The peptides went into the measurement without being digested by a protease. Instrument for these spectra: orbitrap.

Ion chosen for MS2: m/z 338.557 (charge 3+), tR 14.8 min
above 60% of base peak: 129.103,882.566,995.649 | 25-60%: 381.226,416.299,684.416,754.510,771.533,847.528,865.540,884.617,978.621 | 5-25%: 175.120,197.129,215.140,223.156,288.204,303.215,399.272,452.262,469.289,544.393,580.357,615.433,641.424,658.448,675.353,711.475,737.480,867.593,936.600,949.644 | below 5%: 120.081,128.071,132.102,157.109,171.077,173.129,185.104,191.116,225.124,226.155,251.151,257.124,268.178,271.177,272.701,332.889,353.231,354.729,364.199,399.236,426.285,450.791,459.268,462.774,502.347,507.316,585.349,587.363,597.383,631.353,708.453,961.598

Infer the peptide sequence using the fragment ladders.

Precursor m/z 338.557 at 3+ works out to 1012.649 Da neutral mass.

Stepping through the y ions from the C-terminus, beginning from water plus a proton (19.018):
y1 132.102: +113.084 = L/I
y2 288.204: +156.102 = R
y3 416.299: +128.095 = K
y4 544.393: +128.094 = K
y5 615.433: +71.040 = A
y6 771.533: +156.100 = R
y7 884.617: +113.084 = L/I
Taking the last y ion from MH+ leaves 129.04 = E

b ions in order from the N-terminus, measured from a proton (1.007):
b? 399.236: +398.229 = a gap (residues unknown)
b? 882.566: +483.330 = a gap (residues unknown)
The gap from the last b ion to the whole peptide (MH+, less water) is 113.08, which corresponds to L/I

Assigned peptide EIRAKKRL, theoretical mass 1012.651 Da. The steps do not tell L from I, so the letters chosen there are not shown by the ladders.

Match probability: 99%
Marked peaks:
y1: 132.10
y2: 288.20
y3: 416.30
y4: 544.39
y4++: 272.70
y5: 615.43
y6: 771.53
y7: 884.62
b3: 399.24
b7: 882.57
y2-NH3: 271.18
y3-NH3: 399.27
y6-NH3: 754.51
y7-NH3: 867.59
b2-H2O: 225.12
b3-H2O: 381.23
b3-H2O++: 191.12
b4-H2O: 452.26
b5-H2O: 580.36
b6-H2O: 708.45
b6-H2O++: 354.73
b7-NH3: 865.54
a2: 215.14